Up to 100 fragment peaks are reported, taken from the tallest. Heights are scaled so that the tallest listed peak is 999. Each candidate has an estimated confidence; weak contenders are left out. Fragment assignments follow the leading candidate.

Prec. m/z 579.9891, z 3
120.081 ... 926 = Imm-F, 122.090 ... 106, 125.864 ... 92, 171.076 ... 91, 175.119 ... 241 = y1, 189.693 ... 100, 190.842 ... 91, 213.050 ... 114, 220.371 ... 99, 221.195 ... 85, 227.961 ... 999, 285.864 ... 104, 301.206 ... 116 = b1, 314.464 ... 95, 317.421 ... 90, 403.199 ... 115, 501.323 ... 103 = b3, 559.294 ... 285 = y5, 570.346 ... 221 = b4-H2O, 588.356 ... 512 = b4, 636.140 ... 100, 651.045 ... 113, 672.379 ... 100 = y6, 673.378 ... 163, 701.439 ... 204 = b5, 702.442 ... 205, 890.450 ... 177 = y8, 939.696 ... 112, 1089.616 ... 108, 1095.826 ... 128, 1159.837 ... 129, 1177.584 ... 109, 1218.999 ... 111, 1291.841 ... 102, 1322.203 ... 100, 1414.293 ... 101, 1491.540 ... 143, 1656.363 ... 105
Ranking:
#1 (+229.16)-ALSSLFSMLNQAAR [0.99]
Share of listed intensity explained: 42%
Protein: Dynein heavy chain, cytoplasmic (Dhc64C, P37276)
Taxon: Drosophila melanogaster

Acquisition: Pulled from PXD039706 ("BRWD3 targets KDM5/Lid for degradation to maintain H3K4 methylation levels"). Sample origin: Drosophila melanogaster. Conditions of this sample: material: embryos; time: 18-24 h after egg laying; extract: anti-HA immunoprecipitation; mixed conditions: BRWD3-HA IP and Oregon-R control IP, 3 replicates each. Digested with trypsin. Spectra from Orbitrap Fusion, fragmentation method HCD.